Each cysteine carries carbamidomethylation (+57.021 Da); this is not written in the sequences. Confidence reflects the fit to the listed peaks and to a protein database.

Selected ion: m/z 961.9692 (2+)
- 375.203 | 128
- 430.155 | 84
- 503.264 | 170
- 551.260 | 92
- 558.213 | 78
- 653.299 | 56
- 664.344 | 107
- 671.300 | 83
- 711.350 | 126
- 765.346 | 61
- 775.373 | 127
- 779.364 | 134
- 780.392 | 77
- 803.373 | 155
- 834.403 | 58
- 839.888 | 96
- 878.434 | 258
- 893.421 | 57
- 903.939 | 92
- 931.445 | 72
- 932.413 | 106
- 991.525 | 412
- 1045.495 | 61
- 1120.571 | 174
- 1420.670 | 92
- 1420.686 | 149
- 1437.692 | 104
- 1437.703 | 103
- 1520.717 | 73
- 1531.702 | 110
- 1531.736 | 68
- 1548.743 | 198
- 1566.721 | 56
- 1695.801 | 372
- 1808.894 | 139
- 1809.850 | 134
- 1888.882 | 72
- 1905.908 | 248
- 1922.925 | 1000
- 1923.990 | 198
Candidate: NLDFSPEDLAFRDEVR, fairly confident
Modified residues: none; Bond coverage: 4 of 15; Organism: Caulobacter vibrioides; Order not fixed by the main ion series: D3-E7, D8-D13, E14-R16
Ion assignments: 839.888 y14-NH3²⁺; 1120.571 y9; 1520.717 b13; 1695.801 y14; 1808.894 y15; 1922.925 parent

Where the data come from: Sample: Caulobacter vibrioides NA1000. Sample details: strain: NA1000; material: whole cells. The digest was prepared with trypsin. For these measurements the instrument was timsTOF Pro.